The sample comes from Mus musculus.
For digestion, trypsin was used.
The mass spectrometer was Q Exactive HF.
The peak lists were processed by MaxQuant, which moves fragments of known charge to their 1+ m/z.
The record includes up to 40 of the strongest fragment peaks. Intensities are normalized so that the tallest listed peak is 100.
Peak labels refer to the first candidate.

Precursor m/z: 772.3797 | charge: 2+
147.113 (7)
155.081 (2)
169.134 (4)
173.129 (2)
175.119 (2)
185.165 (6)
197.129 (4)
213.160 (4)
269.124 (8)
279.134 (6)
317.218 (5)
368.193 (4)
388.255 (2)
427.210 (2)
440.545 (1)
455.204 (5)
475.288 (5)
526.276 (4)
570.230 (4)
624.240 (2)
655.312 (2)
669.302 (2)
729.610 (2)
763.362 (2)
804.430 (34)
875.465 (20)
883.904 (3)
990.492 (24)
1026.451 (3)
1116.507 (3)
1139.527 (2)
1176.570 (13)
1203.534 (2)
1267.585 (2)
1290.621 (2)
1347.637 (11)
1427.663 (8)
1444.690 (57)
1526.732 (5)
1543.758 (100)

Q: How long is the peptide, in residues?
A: 15 residues.

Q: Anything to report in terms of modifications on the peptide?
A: No modification to report.

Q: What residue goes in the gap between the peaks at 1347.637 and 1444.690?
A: A difference of 97.053 is observed; it matches proline (P), residue mass 97.053.

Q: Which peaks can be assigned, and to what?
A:
147.113	y1+
155.081	int. PG
169.134	a2+
197.129	b2+
269.124	int. PGN
317.218	y3+
368.193	b4+
388.255	y4+
455.204	int. PGNW
475.288	y5+
570.230	int. PGNWD
669.302	b6+
804.430	y8+
875.465	y9+
990.492	y10+
1176.570	y11+
1290.621	y12+
1347.637	y13+
1427.663	y14-NH3+
1444.690	y14+
1543.758	p+

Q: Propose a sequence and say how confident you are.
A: VPGNWDAPMTSAGLK (prob. 99%)